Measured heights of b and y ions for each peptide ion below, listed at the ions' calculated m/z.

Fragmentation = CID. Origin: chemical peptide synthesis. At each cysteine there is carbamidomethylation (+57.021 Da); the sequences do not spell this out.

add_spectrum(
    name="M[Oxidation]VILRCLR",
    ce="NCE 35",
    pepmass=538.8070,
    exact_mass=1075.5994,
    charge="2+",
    mzs=np.array([175.119, 247.111, 288.203, 302.671, 315.194, 359.213, 360.195, 395.209, 415.755, 448.234, 451.751, 465.289, 473.279, 604.335, 629.380, 717.419, 789.411, 830.503, 902.495, 929.571]),
    intensities=np.array([66, 35, 18, 5, 7, 13, 64, 6, 23, 59, 15, 15, 28, 14, 26, 7, 20, 7, 100, 2]),
    ion=["y1", "b2", "y2", "y4++", "b5++", "y5++", "b3", "b6++", "y6++", "y3", "b7++", "y7++", "b4", "y4", "b5", "y5", "b6", "y6", "b7", "y7"]
)

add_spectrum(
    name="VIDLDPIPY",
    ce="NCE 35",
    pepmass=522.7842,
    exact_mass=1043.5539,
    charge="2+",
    mzs=np.array([182.081, 213.160, 279.134, 328.187, 392.218, 441.271, 489.271, 556.298, 604.298, 653.350, 717.382, 766.435, 832.409, 863.487, 945.493]),
    intensities=np.array([6, 2, 92, 1, 2, 7, 3, 7, 2, 1, 1, 100, 4, 5, 1]),
    ion=["y1", "b2", "y2", "b3", "y3", "b4", "y4", "b5", "y5", "b6", "y6", "b7", "y7", "b8", "y8"]
)

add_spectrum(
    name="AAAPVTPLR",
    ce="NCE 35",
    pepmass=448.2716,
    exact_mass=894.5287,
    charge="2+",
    mzs=np.array([143.081, 175.119, 214.119, 243.655, 288.203, 293.190, 311.171, 341.716, 377.235, 385.256, 410.240, 412.753, 486.303, 511.287, 585.372, 608.340, 682.425, 721.424, 753.462, 824.499]),
    intensities=np.array([2, 1, 8, 1, 1, 1, 1, 100, 55, 4, 2, 1, 6, 2, 3, 1, 28, 1, 3, 1]),
    ion=["b2", "y1", "b3", "y4++", "y2", "y5++", "b4", "y6++", "y7++", "y3", "b5", "y8++", "y4", "b6", "y5", "b7", "y6", "b8", "y7", "y8"]
)

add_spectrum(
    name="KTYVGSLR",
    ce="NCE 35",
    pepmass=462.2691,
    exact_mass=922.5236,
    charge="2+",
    mzs=np.array([175.119, 230.150, 266.166, 275.155, 288.203, 347.698, 375.213, 375.235, 393.213, 398.222, 432.257, 492.282, 531.325, 549.303, 636.335, 694.388, 749.419, 795.436]),
    intensities=np.array([5, 5, 1, 1, 5, 1, 2, 2, 2, 1, 22, 4, 17, 1, 1, 57, 3, 100]),
    ion=["y1", "b2", "y5++", "b5++", "y2", "y6++", "b7++", "y3", "b3", "y7++", "y4", "b4", "y5", "b5", "b6", "y6", "b7", "y7"]
)

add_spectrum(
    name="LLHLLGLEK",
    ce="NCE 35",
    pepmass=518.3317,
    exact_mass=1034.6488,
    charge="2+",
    mzs=np.array([147.113, 227.175, 276.155, 280.176, 336.718, 364.234, 380.758, 389.239, 405.248, 445.279, 446.261, 461.790, 477.318, 559.345, 590.402, 647.424, 672.429, 760.508, 809.488, 889.551, 922.572]),
    intensities=np.array([1, 2, 1, 1, 1, 11, 1, 1, 100, 1, 7, 10, 5, 12, 6, 1, 19, 2, 19, 4, 1]),
    ion=["y1", "b2", "y2", "y5++", "y6++", "b3", "b7++", "y3", "y7++", "b8++", "y4", "y8++", "b4", "y5", "b5", "b6", "y6", "b7", "y7", "b8", "y8"]
)

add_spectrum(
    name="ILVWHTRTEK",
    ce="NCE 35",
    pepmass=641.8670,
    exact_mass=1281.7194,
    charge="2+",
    mzs=np.array([227.175, 276.155, 325.195, 326.244, 375.719, 377.203, 386.209, 453.769, 479.249, 504.293, 512.323, 528.783, 533.304, 568.814, 585.325, 634.352, 649.382, 750.430, 771.411, 906.531, 957.490, 1007.578, 1056.558, 1136.621, 1169.643]),
    intensities=np.array([25, 2, 1, 13, 1, 11, 9, 4, 42, 5, 12, 100, 13, 30, 32, 38, 6, 7, 68, 10, 59, 4, 23, 15, 1]),
    ion=["b2", "y2", "b5++", "b3", "b6++", "y3", "y6++", "b7++", "y7++", "b8++", "b4", "y8++", "y4", "b9++", "y9++", "y5", "b5", "b6", "y6", "b7", "y7", "b8", "y8", "b9", "y9"]
)

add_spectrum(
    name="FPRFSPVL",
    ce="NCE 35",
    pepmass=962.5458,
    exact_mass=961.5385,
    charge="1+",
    mzs=np.array([328.223, 401.230, 415.255, 548.298, 562.324, 635.330, 718.425, 732.383, 815.477, 831.451]),
    intensities=np.array([6, 17, 3, 10, 2, 25, 100, 4, 12, 45]),
    ion=["y3", "b3", "y4", "b4", "y5", "b5", "y6", "b6", "y7", "b7"]
)

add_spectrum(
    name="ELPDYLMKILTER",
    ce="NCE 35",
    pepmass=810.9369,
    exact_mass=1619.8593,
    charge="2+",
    mzs=np.array([243.134, 304.162, 340.187, 405.209, 445.760, 455.214, 495.752, 502.302, 518.293, 552.294, 583.834, 608.836, 618.277, 631.377, 641.347, 659.360, 689.874, 731.361, 746.416, 759.472, 862.401, 890.513, 990.496, 1003.597, 1103.581, 1166.660, 1216.665, 1281.687, 1317.712, 1378.740, 1446.755]),
    intensities=np.array([1, 1, 1, 4, 1, 1, 1, 1, 8, 1, 16, 1, 2, 10, 1, 1, 100, 2, 11, 8, 2, 13, 1, 8, 2, 5, 2, 1, 1, 7, 1]),
    ion=["b2", "y2", "b3", "y3", "y7++", "b4", "b8++", "y8++", "y4", "b9++", "y9++", "b10++", "b5", "y5", "y10++", "b11++", "y11++", "b6", "y12++", "y6", "b7", "y7", "b8", "y8", "b9", "y9", "b10", "y10", "b11", "y11", "b12"]
)

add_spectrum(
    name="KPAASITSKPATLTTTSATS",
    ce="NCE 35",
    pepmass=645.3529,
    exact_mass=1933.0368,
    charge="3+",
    mzs=np.array([207.098, 226.155, 228.134, 278.135, 284.676, 365.167, 368.229, 455.261, 466.214, 491.290, 526.809, 567.262, 568.345, 577.332, 633.333, 633.874, 668.310, 669.393, 684.398, 734.922, 740.399, 756.425, 781.394, 785.446, 819.433, 828.962, 854.952, 864.481, 882.441, 884.520, 903.478, 915.004, 953.479, 981.573, 1050.531, 1052.610]),
    intensities=np.array([3, 1, 1, 1, 1, 3, 1, 1, 4, 2, 2, 4, 5, 4, 69, 100, 3, 4, 6, 6, 1, 4, 2, 24, 1, 13, 3, 77, 3, 6, 12, 18, 1, 1, 1, 1]),
    ion=["y2", "b2", "b5++", "y3", "b6++", "y4", "b4", "b5", "y5", "b10++", "b11++", "y6", "b6", "b12++", "y13++", "b13++", "y7", "b7", "b14++", "b15++", "y15++", "b8", "y8", "b16++", "y17++", "b17++", "y18++", "b18++", "y9", "b9", "y19++", "b19++", "y10", "b10", "y11", "b11"]
)

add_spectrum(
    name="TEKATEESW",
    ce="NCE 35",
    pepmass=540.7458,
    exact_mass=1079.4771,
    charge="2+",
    mzs=np.array([205.097, 231.098, 292.129, 359.193, 395.185, 421.172, 425.701, 430.230, 438.701, 490.222, 550.214, 651.262, 660.320, 722.299, 789.362, 850.394, 876.395, 979.437]),
    intensities=np.array([52, 20, 56, 7, 1, 18, 1, 18, 9, 2, 7, 11, 33, 16, 60, 51, 100, 1]),
    ion=["y1", "b2", "y2", "b3", "b7++", "y3", "y7++", "b4", "b8++", "y8++", "y4", "y5", "b6", "y6", "b7", "y7", "b8", "y8"]
)

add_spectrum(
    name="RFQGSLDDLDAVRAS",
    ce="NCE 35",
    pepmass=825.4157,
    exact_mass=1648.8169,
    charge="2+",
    mzs=np.array([304.177, 333.188, 366.206, 402.704, 423.719, 432.235, 432.257, 460.217, 481.233, 489.257, 503.294, 516.759, 537.775, 574.273, 576.289, 581.291, 609.791, 609.802, 618.321, 659.325, 673.831, 689.373, 731.405, 737.376, 747.365, 772.894, 804.400, 846.432, 919.427, 961.458, 1032.511, 1074.543, 1147.538, 1161.575, 1218.575, 1218.596, 1317.643, 1346.655, 1493.723, 1544.782]),
    intensities=np.array([2, 2, 1, 1, 1, 3, 3, 1, 1, 2, 88, 1, 1, 2, 2, 1, 4, 4, 4, 1, 1, 6, 79, 44, 1, 21, 65, 55, 100, 4, 5, 2, 96, 2, 14, 14, 7, 1, 4, 1]),
    ion=["b2", "y3", "y7++", "b7++", "y8++", "b3", "y4", "b8++", "y9++", "b4", "y5", "b9++", "y10++", "b10++", "b5", "y11++", "b11++", "y12++", "y6", "b12++", "y13++", "b6", "y7", "b13++", "y14++", "b14++", "b7", "y8", "b8", "y9", "b9", "y10", "b10", "y11", "b11", "y12", "b12", "y13", "y14", "b14"]
)

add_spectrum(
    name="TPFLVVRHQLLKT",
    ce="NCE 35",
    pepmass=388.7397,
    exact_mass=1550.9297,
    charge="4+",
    mzs=np.array([120.066, 124.584, 181.126, 199.108, 237.668, 247.154, 248.160, 299.187, 301.697, 317.524, 332.210, 346.176, 360.210, 361.245, 365.233, 370.227, 397.905, 402.928, 407.253, 435.599, 448.277, 451.950, 459.260, 474.329, 475.782, 478.298, 484.301, 497.811, 539.811, 547.346, 558.329, 596.353, 602.387, 603.888, 652.896, 677.422, 716.943, 739.446, 813.498, 895.547, 950.557]),
    intensities=np.array([1, 1, 1, 3, 1, 1, 1, 1, 1, 1, 1, 1, 2, 3, 2, 1, 1, 2, 1, 1, 2, 40, 1, 1, 6, 17, 100, 7, 2, 8, 1, 1, 2, 8, 2, 2, 1, 1, 1, 1, 1]),
    ion=["y1", "y2++", "y3++", "b2", "y4++", "y6+++", "y2", "y7+++", "y5++", "b8+++", "y8+++", "b3", "b9+++", "y3", "y9+++", "y6++", "b10+++", "y10+++", "b7++", "b11+++", "y7++", "y11+++", "b4", "y4", "b8++", "b12+++", "y12+++", "y8++", "b9++", "y9++", "b5", "b10++", "y5", "y10++", "b11++", "y11++", "b12++", "y6", "b7", "y7", "b8"]
)